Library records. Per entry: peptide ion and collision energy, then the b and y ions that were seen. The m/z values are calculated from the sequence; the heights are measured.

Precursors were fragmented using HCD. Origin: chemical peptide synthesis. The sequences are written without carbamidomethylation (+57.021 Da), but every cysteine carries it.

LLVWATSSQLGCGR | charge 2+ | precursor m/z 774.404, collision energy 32
[175.119,22.3] [y1+];
[227.175,91.2] [b2+];
[232.140,8.0] [y2+];
[326.244,21.2] [b3+];
[392.171,7.8] [y3+];
[449.193,34.0] [y4+];
[512.323,5.9] [b4+];
[562.277,20.7] [y5+];
[583.360,6.5] [b5+];
[690.335,10.6] [y6+];
[777.367,24.2] [y7+];
[864.399,39.4] [y8+];
[965.447,81.6] [y9+];
[1036.484,100.0] [y10+];
[1222.563,81.2] [y11+];
[1321.632,23.5] [y12+]

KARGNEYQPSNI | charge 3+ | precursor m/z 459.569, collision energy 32
[132.102,31.5] [y1+];
[200.139,6.9] [b2+];
[246.145,17.3] [y2+];
[264.156,0.3] [b5++];
[328.677,6.3] [b6++];
[333.177,0.9] [y3+];
[356.240,1.7] [b3+];
[410.209,39.6] [b7++];
[413.262,0.7] [b4+];
[430.230,3.6] [y4+];
[474.238,100.0] [b8++];
[522.765,9.1] [b9++];
[527.305,2.0] [b5+];
[566.281,9.1] [b10++];
[623.302,6.6] [b11++];
[624.802,2.7] [y11++];
[656.347,10.2] [b6+];
[819.411,13.6] [b7+];
[947.469,33.0] [b8+]

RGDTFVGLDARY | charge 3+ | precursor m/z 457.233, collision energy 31
[182.081,4.6] [y1+];
[214.130,0.5] [b2+];
[262.627,1.0] [y4++];
[289.140,0.7] [b5++];
[319.169,2.2] [y5++];
[329.157,8.3] [b3+];
[338.182,3.9] [y2+];
[338.674,1.8] [b6++];
[367.185,0.4] [b7++];
[397.214,1.1] [y7++];
[409.219,74.8] [y3+];
[430.204,33.7] [b4+];
[524.246,81.8] [y4+];
[577.273,86.9] [b5+];
[594.810,0.6] [b11++];
[637.330,12.7] [y5+];
[676.341,9.6] [b6+];
[694.352,100.0] [y6+];
[733.363,21.9] [b7+];
[793.420,7.2] [y7+]

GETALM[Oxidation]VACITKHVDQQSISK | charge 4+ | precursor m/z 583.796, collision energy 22
[187.071,25.6] [b2+];
[288.119,6.0] [b3+];
[359.156,2.8] [b4+];
[472.240,2.8] [b5+];
[538.947,3.1] [y14+++];
[562.320,2.1] [y5+];
[571.970,3.1] [y15+++];
[620.982,13.4] [y16+++];
[633.641,3.0] [b17+++];
[658.676,27.5] [y17+++];
[682.355,29.9] [y18+++];
[692.383,3.8] [y12++];
[716.038,100.0] [y19+++];
[772.398,8.1] [y13++];
[807.917,5.0] [y14++];
[857.451,5.4] [y15++]

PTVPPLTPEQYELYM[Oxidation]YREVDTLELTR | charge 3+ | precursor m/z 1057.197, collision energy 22
[199.108,41.4] [b2+];
[298.176,94.0] [b3+];
[395.229,21.0] [b4+];
[605.366,22.5] [b6+];
[706.413,60.7] [b7+];
[732.425,28.8] [y6+];
[1232.589,57.3] [y19++];
[1283.113,16.9] [y20++];
[1388.181,46.5] [y22++];
[1436.707,100.0] [y23++]